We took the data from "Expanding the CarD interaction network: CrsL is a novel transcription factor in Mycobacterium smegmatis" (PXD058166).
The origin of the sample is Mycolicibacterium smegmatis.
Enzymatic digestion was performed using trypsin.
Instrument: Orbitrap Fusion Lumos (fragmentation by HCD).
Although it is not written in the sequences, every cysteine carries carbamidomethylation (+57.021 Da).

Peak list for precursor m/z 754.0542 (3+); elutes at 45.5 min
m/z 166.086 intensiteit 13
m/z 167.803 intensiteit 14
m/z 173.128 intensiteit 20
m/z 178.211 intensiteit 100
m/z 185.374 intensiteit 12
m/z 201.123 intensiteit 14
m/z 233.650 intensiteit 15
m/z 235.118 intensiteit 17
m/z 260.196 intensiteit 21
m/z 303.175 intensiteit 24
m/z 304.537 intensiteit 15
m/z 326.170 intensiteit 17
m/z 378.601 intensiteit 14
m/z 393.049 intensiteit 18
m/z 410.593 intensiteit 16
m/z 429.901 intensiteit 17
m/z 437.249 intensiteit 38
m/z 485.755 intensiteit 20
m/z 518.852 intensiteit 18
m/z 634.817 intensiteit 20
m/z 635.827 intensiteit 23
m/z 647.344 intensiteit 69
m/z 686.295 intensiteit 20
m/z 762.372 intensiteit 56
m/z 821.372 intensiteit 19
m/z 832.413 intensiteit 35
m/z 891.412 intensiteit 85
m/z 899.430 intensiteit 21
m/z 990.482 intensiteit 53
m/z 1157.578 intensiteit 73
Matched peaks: 303.175: y3; 647.344: y7; 762.372: y8; 891.412: y9; 990.482: y10; 832.413: b8; 1157.578: b11; 635.827: b12++; 326.170: int(PVE)
Best match: KFPVSDSAPVEIVEDGTSVAGR
Assignment confidence: highly likely
Modifications: none | Calculated monoisotopic mass: 2259.1383 Da | Explained intensity: 48% | Bonds covered: 7 of 21 | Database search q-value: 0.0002 | Species: Mycolicibacterium smegmatis | Residues the ladder does not order: K1-A8, P9-E11, G16-V19, A20-R22